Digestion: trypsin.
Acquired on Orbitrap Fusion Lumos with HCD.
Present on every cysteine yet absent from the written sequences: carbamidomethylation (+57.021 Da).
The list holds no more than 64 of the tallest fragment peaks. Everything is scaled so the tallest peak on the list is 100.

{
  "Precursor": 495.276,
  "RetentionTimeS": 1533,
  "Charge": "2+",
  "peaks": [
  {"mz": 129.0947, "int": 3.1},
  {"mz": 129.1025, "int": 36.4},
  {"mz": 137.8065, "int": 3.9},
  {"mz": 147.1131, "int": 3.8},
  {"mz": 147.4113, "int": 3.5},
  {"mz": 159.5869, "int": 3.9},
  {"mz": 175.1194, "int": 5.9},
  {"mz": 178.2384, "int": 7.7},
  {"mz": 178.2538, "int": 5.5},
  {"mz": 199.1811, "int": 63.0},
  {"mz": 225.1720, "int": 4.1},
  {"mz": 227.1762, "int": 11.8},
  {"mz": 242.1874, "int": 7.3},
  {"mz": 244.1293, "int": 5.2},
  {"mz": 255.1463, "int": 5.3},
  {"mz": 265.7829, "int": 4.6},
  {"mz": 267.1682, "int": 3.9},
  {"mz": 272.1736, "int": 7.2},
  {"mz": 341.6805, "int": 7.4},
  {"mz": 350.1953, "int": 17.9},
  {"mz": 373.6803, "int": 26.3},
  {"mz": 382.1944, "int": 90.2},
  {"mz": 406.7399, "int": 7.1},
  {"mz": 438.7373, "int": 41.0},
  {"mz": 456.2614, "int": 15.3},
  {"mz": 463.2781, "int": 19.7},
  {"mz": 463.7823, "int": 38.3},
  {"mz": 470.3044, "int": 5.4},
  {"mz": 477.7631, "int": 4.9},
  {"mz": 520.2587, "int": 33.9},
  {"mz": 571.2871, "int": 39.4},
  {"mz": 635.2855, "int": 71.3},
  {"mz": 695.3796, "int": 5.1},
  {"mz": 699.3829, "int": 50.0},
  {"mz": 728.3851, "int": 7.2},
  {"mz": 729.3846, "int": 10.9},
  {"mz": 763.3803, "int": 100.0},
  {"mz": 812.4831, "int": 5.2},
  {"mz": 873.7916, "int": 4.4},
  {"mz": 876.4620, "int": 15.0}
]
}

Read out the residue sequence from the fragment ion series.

The uncharged mass of the precursor at m/z 495.276 (2+) is 988.537 Da.

y series, read from the C-terminus, beginning at water plus a proton (19.018):
y1 175.1194: +156.1016 = R
y2 272.1736: +97.0542 = P
y4 520.2587: +248.0851 = maybe M(+15.99) + T; order not shown
y5 635.2855: +115.0268 = D
y6 763.3803: +128.0948 = K
y7 876.4620: +113.0817 = L/I
What remains between the final y ion and the whole peptide (MH+)? 113.08 = L/I

Stepping through the b ions from the N-terminus, beginning from a proton (1.007):
b2 227.1762: +226.1689 = possibly L/I + L/I
b4 470.3044: +243.1282 = maybe D + K, or R + S; order not shown

The steps fix LLKD<248.0851>PR, where a mass stands for residues that they leave open. Mass does not tell L from I, so L stands for either.

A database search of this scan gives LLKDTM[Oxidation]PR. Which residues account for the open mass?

Gap 248.0851 -> TM[Oxidation] (248.083)
Calculated mass 988.538 Da; observed 988.537 Da.

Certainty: near certain
Fragment annotation: 763.3803 [y6], 382.1944 [y6(2+)], 635.2855 [y5], 199.1811 [a2], 699.3829 [y6-64], 438.7373 [y7(2+)], 571.2871 [y5-64], 520.2587 [y4], 373.6803 [y6-17(2+)], 463.2781 [prec-64(2+)], 350.1953 [y6-64(2+)], 456.2614 [y4-64], 876.4620 [y7], 227.1762 [b2], 242.1874 [int. LK], 272.1736 [y2], 406.7399 [y7-64(2+)], 175.1194 [y1], 470.3044 [b4], 255.1463 [y2-17], 244.1293 [int. KD]